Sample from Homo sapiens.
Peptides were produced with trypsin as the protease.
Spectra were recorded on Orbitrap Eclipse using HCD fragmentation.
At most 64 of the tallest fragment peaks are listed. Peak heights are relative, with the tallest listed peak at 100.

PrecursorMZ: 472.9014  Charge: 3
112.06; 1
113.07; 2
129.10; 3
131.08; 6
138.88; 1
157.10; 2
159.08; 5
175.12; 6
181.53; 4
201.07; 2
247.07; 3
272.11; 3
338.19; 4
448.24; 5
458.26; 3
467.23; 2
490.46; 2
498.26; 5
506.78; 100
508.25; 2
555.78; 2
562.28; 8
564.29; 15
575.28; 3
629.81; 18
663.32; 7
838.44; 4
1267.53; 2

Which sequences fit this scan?
GTMDPALREAAER [99%]

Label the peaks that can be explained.
175.12 y1; 575.28 y5; 458.26 y8(2+); 506.78 y9(2+); 564.29 y10(2+); 629.81 y11(2+); 159.08 b2; 498.26 y9-17(2+); 555.78 y10-17(2+); 272.11 b3-18; 131.08 a2; 467.23 precursor-17(3+); 247.07 MD internal

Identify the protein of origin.
Importin-7 (IPO7, O95373), residues 12 to 24.

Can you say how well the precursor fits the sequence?
Error -0.2 ppm vs. calculated m/z 472.9015.

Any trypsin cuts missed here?
1 found, after R8.